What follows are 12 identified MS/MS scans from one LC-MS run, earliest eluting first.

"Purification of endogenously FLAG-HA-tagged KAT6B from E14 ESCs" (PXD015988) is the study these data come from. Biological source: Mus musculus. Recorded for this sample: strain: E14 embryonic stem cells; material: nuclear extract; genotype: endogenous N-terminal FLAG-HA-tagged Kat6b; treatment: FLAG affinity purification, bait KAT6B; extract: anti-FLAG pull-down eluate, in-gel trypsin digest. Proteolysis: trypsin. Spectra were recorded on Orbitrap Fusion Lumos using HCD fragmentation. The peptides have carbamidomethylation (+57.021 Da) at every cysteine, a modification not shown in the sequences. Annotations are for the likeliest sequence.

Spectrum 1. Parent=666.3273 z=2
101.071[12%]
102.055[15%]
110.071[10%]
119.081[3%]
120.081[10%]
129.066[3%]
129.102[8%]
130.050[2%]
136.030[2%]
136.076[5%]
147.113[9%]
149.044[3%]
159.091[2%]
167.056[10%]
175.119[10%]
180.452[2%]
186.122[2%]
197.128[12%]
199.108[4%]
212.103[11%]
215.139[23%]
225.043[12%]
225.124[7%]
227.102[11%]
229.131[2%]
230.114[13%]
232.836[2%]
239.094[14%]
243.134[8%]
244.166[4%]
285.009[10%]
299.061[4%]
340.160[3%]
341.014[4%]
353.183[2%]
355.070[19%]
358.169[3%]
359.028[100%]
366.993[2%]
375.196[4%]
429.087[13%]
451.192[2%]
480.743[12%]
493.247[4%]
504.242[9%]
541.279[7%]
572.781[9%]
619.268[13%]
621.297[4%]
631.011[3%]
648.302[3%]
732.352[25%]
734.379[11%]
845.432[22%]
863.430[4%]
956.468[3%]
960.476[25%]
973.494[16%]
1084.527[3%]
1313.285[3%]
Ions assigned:
| m/z | ion |
|---|---|
| 147.113 | y(1) |
| 493.247 | y(4) |
| 621.297 | y(5) |
| 734.379 | y(6) |
| 863.430 | y(7) |
| 960.476 | y(8) |
| 480.743 | y(8)++ |
| 243.134 | b(2) |
| 129.102 | y(1)-H2O |
| 845.432 | y(7)-H2O |
| 225.124 | b(2)-H2O |
| 102.055 | a(1) |
| 215.139 | a(2) |
| 101.071 | imm Q |
Call: ELEPELQCSVK (prob. 0.99)
Intensity explained: 29%
Cleavages seen: 7 of 10
Source protein: LINE-1 type transposase domain-containing protein 1 (L1td1, Q587J6)

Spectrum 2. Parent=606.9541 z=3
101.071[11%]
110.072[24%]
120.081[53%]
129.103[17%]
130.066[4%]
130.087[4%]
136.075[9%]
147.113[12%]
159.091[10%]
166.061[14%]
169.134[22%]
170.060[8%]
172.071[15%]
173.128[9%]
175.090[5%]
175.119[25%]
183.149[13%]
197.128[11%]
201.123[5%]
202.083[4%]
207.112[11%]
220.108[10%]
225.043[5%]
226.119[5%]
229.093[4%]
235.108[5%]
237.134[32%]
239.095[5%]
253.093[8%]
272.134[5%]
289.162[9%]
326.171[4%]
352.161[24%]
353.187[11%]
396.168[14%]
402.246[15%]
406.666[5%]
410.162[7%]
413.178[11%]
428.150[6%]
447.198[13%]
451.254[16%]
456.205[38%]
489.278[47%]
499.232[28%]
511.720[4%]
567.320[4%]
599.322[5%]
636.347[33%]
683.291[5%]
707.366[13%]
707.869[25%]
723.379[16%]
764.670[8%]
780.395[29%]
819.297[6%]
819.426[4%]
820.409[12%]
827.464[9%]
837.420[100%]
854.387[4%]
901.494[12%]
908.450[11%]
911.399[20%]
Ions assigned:
| m/z | ion |
|---|---|
| 175.119 | y(1) |
| 289.162 | y(2) |
| 402.246 | y(3) |
| 489.278 | y(4) |
| 636.347 | y(5) |
| 723.379 | y(6) |
| 780.395 | y(7) |
| 837.420 | y(8) |
| 908.450 | y(9) |
| 237.134 | b(2) |
| 352.161 | b(3) |
| 499.232 | b(4) |
| 854.387 | b(8) |
| 911.399 | b(9) |
| 456.205 | b(9)++ |
| 272.134 | y(2)-NH3 |
| 353.187 | y(6)-H2O++ |
| 447.198 | b(9)-H2O++ |
| 511.720 | b(11)-NH3++ |
| 172.071 | internal GN |
| 173.128 | internal SL-CO |
| 201.123 | internal SL |
| 202.083 | internal GGS |
| 207.112 | internal SF-CO |
| 229.093 | internal GNG |
| 235.108 | internal SF |
| 253.093 | internal HD |
| 413.178 | internal PSGNG |
| 110.072 | imm H |
| 120.081 | imm F |
Call: VHDFPSGNGAGGSFSLNR (prob. 0.99)
Intensity explained: 66%
Cleavages seen: 13 of 17
Source protein: E3 ubiquitin-protein ligase TRIP12 (Trip12, G5E870)

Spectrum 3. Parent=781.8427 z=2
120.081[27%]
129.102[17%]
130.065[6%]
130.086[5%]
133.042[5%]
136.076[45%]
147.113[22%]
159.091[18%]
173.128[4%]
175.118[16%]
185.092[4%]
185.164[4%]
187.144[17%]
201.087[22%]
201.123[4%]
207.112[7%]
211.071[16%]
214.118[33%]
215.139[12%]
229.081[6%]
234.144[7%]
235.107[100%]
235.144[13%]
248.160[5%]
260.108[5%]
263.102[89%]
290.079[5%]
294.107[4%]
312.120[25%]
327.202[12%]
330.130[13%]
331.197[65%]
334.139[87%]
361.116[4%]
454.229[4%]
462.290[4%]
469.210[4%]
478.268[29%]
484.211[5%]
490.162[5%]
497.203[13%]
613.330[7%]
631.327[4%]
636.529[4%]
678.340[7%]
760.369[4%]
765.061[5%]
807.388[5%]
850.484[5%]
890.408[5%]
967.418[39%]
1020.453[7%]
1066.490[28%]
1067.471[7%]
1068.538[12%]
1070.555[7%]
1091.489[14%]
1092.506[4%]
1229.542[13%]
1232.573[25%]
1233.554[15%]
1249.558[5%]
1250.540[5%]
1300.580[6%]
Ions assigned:
| m/z | ion |
|---|---|
| 147.113 | y(1) |
| 234.144 | y(2) |
| 331.197 | y(3) |
| 478.268 | y(4) |
| 678.340 | y(6) |
| 807.388 | y(7) |
| 967.418 | y(8) |
| 484.211 | y(8)++ |
| 1066.490 | y(9) |
| 1229.542 | y(10) |
| 1300.580 | y(11) |
| 263.102 | b(2) |
| 334.139 | b(3) |
| 497.203 | b(4) |
| 129.102 | y(1)-H2O |
| 130.086 | y(1)-NH3 |
| 235.107 | a(2) |
| 469.210 | a(4) |
| 185.092 | internal PS |
| 201.087 | internal EA |
| 260.108 | internal VC |
| 290.079 | internal CE |
| 312.120 | internal EAE-H2O |
| 330.130 | internal EAE |
| 361.116 | internal CEA |
| 490.162 | internal CEAE |
| 120.081 | imm F |
| 133.042 | imm C(cam) |
| 136.076 | imm Y |
Call: DFAYVCEAEFPSK (prob. 0.99)
Intensity explained: 69%
Cleavages seen: 10 of 12
Source protein: Transcription factor AP-2 gamma (Tfap2c, Q61312)

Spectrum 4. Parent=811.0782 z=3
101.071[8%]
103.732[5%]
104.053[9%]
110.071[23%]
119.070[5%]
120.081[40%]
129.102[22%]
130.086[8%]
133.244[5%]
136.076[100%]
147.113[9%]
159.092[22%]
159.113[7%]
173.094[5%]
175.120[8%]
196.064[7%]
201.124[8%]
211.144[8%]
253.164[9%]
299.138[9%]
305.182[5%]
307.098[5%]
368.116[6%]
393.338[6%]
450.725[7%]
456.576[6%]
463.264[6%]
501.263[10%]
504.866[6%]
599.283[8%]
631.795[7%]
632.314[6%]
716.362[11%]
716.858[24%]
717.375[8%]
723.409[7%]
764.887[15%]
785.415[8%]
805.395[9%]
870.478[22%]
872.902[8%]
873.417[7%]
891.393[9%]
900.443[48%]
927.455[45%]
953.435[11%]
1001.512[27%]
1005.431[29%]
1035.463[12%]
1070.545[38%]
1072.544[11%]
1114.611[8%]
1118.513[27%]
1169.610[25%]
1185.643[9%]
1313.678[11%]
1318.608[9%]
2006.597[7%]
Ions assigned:
| m/z | ion |
|---|---|
| 175.120 | y(1) |
| 599.283 | y(5) |
| 891.393 | y(7) |
| 1005.431 | y(8) |
| 1118.513 | y(9) |
| 723.409 | b(6) |
| 870.478 | b(7) |
| 1001.512 | b(8) |
| 501.263 | b(8)++ |
| 1114.611 | b(9) |
| 1185.643 | b(10) |
| 1313.678 | b(11) |
| 253.164 | b(2)-NH3 |
| 805.395 | precursor-NH3+++ |
| 101.071 | imm Q |
| 104.053 | imm M |
| 110.071 | imm H |
| 120.081 | imm F |
| 136.076 | imm Y |
Call: LRPNLEFMLAQLNYEHETGR (prob. 0.99)
Intensity explained: 44%
Cleavages seen: 10 of 19
Source protein: Small subunit processome component 20 homolog (Utp20, Q5XG71)

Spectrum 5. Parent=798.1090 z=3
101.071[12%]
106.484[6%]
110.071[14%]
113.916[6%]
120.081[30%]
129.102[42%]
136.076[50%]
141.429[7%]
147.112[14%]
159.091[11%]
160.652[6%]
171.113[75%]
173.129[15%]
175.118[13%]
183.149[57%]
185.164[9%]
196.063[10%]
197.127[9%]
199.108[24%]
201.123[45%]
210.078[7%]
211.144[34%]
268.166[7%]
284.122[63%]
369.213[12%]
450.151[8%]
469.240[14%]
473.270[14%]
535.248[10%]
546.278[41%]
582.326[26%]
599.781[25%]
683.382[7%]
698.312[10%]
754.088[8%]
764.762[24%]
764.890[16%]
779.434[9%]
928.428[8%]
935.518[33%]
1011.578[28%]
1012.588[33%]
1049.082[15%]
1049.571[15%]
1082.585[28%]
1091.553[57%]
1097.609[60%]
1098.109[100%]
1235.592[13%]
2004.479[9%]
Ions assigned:
| m/z | ion |
|---|---|
| 175.118 | y(1) |
| 779.434 | y(6) |
| 935.518 | y(8) |
| 1082.585 | y(9) |
| 1049.082 | y(18)++ |
| 1097.609 | y(19)++ |
| 199.108 | b(2) |
| 171.113 | a(2) |
| 268.166 | a(3) |
| 101.071 | imm Q |
| 120.081 | imm F |
| 136.076 | imm Y |
| 1098.109 | y(19)++ iso1 |
Call: TPPPRPPLPTQQFGVSLQYLR (prob. 0.90)
Intensity explained: 38%
Cleavages seen: 6 of 20
Source protein: Rho GTPase-activating protein 8 (Arhgap8, Q9CXP4)

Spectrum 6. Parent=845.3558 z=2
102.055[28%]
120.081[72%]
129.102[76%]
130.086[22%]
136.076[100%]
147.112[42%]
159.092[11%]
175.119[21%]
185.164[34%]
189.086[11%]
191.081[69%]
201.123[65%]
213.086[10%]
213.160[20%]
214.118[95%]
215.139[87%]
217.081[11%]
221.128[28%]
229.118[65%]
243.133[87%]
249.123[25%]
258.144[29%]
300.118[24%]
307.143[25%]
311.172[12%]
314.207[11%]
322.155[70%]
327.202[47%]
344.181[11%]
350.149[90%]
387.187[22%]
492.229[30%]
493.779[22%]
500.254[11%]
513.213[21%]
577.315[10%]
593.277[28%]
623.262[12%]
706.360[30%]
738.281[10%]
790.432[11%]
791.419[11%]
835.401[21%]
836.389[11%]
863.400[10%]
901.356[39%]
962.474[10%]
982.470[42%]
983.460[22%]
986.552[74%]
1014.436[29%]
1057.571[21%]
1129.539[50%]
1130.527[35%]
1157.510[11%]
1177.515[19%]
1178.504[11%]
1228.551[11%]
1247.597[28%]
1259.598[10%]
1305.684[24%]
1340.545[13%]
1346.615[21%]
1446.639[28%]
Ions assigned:
| m/z | ion |
|---|---|
| 147.112 | y(1) |
| 307.143 | y(2) |
| 623.262 | y(5) |
| 901.356 | y(7) |
| 1014.436 | y(8) |
| 350.149 | b(2) |
| 513.213 | b(3) |
| 129.102 | y(1)-H2O |
| 130.086 | y(1)-NH3 |
| 322.155 | a(2) |
| 136.076 | imm Y |
| 159.092 | imm W |
Call: YWYYLYDNAMCK (prob. 0.99)
Intensity explained: 26%
Cleavages seen: 7 of 11
Source protein: E3 ubiquitin-protein ligase TRIP12 (Trip12, G5E870)

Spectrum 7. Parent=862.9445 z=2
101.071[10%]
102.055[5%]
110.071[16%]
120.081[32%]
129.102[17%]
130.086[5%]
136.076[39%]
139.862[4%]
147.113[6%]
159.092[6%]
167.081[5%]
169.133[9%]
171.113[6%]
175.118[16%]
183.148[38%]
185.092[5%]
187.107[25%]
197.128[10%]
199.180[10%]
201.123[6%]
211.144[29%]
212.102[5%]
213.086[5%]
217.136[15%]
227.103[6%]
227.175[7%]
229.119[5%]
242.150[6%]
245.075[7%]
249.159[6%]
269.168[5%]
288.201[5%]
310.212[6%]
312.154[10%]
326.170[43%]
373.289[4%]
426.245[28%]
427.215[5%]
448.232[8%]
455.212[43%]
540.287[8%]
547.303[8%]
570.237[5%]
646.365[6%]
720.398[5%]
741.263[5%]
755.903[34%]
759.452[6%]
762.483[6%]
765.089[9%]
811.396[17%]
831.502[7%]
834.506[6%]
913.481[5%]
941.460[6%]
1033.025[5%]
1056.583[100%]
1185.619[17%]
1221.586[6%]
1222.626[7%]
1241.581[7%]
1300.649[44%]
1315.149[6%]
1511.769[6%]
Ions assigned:
| m/z | ion |
|---|---|
| 175.118 | y(1) |
| 448.232 | y(3) |
| 547.303 | y(4) |
| 646.365 | y(5) |
| 759.452 | y(6) |
| 1056.583 | y(9) |
| 1185.619 | y(10) |
| 1300.649 | y(11) |
| 755.903 | y(13)++ |
| 312.154 | b(3) |
| 187.107 | a(2) |
| 310.212 | internal VPL |
| 326.170 | internal PLD |
| 455.212 | internal PLDE |
| 102.055 | imm E |
Call: DVPLDEPEAIVVLCR (prob. 0.99)
Intensity explained: 44%
Cleavages seen: 10 of 14
Source protein: Nucleolar pre-ribosomal-associated protein 1 (Urb1, Q571H0)

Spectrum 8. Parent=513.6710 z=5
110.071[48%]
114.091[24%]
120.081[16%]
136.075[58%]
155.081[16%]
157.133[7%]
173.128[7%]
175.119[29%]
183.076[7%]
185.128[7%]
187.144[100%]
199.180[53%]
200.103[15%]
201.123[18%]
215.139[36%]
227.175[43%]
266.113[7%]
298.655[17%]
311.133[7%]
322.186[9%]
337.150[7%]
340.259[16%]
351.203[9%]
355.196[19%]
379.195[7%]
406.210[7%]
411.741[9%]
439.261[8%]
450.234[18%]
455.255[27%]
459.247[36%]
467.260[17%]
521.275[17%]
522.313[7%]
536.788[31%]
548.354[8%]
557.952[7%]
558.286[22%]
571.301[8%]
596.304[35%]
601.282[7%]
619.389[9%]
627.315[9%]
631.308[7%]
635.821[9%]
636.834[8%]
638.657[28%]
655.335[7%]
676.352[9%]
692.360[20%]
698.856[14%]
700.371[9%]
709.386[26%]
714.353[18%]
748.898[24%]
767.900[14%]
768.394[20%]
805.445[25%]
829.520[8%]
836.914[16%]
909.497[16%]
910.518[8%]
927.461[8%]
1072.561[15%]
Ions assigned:
| m/z | ion |
|---|---|
| 175.119 | y(1) |
| 322.186 | y(2) |
| 459.247 | y(3) |
| 596.304 | y(4) |
| 298.655 | y(4)++ |
| 709.386 | y(5) |
| 355.196 | y(5)++ |
| 411.741 | y(6)++ |
| 909.497 | y(7) |
| 455.255 | y(7)++ |
| 1072.561 | y(8) |
| 536.788 | y(8)++ |
| 636.834 | y(10)++ |
| 767.900 | y(12)++ |
| 557.952 | y(13)+++ |
| 638.657 | y(15)+++ |
| 676.352 | y(16)+++ |
| 200.103 | b(2) |
| 467.260 | b(5) |
| 692.360 | y(5)-NH3 |
| 805.445 | y(6)-NH3 |
| 183.076 | b(2)-NH3 |
| 337.150 | b(4)-NH3 |
| 450.234 | b(5)-NH3 |
| 521.275 | b(6)-NH3 |
| 155.081 | internal GP |
| 157.133 | internal LA-CO |
| 173.128 | internal TV-CO |
| 185.128 | internal LA |
| 199.180 | internal IL-CO |
| 201.123 | internal TV |
| 227.175 | internal IL |
| 110.071 | imm H |
| 120.081 | imm F |
| 136.075 | imm Y |
Call: AQGPLAILEHFDTVYSILHHFR (prob. 0.99)
Intensity explained: 63%
Cleavages seen: 15 of 21
Source protein: Condensin complex subunit 1 (Ncapd2, Q8K2Z4)

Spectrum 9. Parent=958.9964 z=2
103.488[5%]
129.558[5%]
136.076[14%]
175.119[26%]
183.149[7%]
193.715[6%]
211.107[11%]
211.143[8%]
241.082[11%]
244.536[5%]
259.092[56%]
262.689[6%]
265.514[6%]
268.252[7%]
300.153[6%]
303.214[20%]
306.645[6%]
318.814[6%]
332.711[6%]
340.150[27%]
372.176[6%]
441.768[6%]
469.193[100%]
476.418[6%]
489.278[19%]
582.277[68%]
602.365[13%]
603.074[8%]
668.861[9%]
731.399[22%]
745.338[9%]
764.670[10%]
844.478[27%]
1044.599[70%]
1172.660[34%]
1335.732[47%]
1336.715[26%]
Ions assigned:
| m/z | ion |
|---|---|
| 175.119 | y(1) |
| 303.214 | y(2) |
| 489.278 | y(4) |
| 602.365 | y(5) |
| 731.399 | y(6) |
| 844.478 | y(7) |
| 1044.599 | y(9) |
| 1172.660 | y(10) |
| 1335.732 | y(11) |
| 211.107 | b(2) |
| 340.150 | b(3) |
| 469.193 | b(4) |
| 582.277 | b(5) |
| 745.338 | b(6) |
| 241.082 | internal EE-H2O |
| 259.092 | internal EE |
| 300.153 | internal ELG |
| 372.176 | internal EEL |
| 136.076 | imm Y |
Call: [-17.0265]-QVEELYQSLLELGEKR (prob. 0.99)
Intensity explained: 81%
Cleavages seen: 12 of 15
Source protein: Spectrin alpha chain, non-erythrocytic 1 (Sptan1, P16546)

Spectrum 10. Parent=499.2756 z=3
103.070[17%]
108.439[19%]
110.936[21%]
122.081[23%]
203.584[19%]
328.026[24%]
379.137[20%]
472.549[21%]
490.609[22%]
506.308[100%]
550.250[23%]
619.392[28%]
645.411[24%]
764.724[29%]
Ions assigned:
| m/z | ion |
|---|---|
| 506.308 | y(4) |
| 619.392 | y(5) |
| 550.250 | b(5) |
Call: ASDYLVDLIAFLR (prob. 0.90)
Intensity explained: 39%
Cleavages seen: 3 of 12
Source protein: Exocyst complex component 6B (Exoc6b, A6H5Z3)

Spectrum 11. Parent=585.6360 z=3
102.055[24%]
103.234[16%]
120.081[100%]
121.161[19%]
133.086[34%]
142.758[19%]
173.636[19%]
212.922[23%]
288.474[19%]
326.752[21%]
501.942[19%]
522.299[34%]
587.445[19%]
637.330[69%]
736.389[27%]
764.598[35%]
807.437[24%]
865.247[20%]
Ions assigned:
| m/z | ion |
|---|---|
| 522.299 | y(4) |
| 637.330 | y(5) |
| 736.389 | y(6) |
| 807.437 | y(7) |
| 102.055 | imm E |
| 120.081 | imm F |
Call: TATALDVFEAVDSFLR (prob. 0.90)
Intensity explained: 51%
Cleavages seen: 4 of 15
Source protein: SCAN domain containing 3 (Zbed5, B2RPU8)

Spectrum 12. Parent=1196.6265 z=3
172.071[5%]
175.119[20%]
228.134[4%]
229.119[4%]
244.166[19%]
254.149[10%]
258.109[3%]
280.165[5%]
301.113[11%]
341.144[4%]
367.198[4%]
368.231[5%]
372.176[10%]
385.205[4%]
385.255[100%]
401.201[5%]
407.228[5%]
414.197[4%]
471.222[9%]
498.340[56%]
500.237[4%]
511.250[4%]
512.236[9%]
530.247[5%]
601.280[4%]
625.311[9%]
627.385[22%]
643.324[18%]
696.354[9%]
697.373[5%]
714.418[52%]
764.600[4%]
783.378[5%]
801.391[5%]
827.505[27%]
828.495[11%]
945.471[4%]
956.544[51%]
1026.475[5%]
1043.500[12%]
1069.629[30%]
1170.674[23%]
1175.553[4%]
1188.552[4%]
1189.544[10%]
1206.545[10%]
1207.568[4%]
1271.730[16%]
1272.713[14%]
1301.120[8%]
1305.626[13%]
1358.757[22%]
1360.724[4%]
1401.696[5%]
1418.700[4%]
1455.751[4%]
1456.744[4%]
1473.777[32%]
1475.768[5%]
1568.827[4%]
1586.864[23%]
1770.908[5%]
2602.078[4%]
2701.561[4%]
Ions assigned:
| m/z | ion |
|---|---|
| 175.119 | y(1) |
| 385.255 | y(3) |
| 498.340 | y(4) |
| 627.385 | y(5) |
| 714.418 | y(6) |
| 827.505 | y(7) |
| 956.544 | y(8) |
| 1069.629 | y(9) |
| 1170.674 | y(10) |
| 1271.730 | y(11) |
| 1358.757 | y(12) |
| 1473.777 | y(13) |
| 1586.864 | y(14) |
| 401.201 | b(4) |
| 530.247 | b(5) |
| 643.324 | b(6) |
| 801.391 | b(8) |
| 1043.500 | b(10) |
| 1206.545 | b(11) |
| 1305.626 | b(12) |
| 1418.700 | b(13) |
| 368.231 | y(3)-NH3 |
| 1455.751 | y(13)-H2O |
| 1456.744 | y(13)-NH3 |
| 1568.827 | y(14)-H2O |
| 254.149 | b(3)-H2O |
| 512.236 | b(5)-H2O |
| 625.311 | b(6)-H2O |
| 696.354 | b(7)-H2O |
| 783.378 | b(8)-H2O |
| 1026.475 | b(10)-NH3 |
| 1188.552 | b(11)-H2O |
| 1189.544 | b(11)-NH3 |
| 1401.696 | b(13)-NH3 |
| 244.166 | a(3) |
| 172.071 | internal NG |
| 228.134 | internal IN |
| 229.119 | internal EV |
| 301.113 | internal NGE |
| 372.176 | internal IEE |
| 414.197 | internal INGE |
Call: GTIEELASNQYVINGEVAILDSTTIEISELPIR (prob. 0.99)
Intensity explained: 85%
Cleavages seen: 21 of 32
Source protein: DNA topoisomerase 2-alpha (Top2a, Q01320)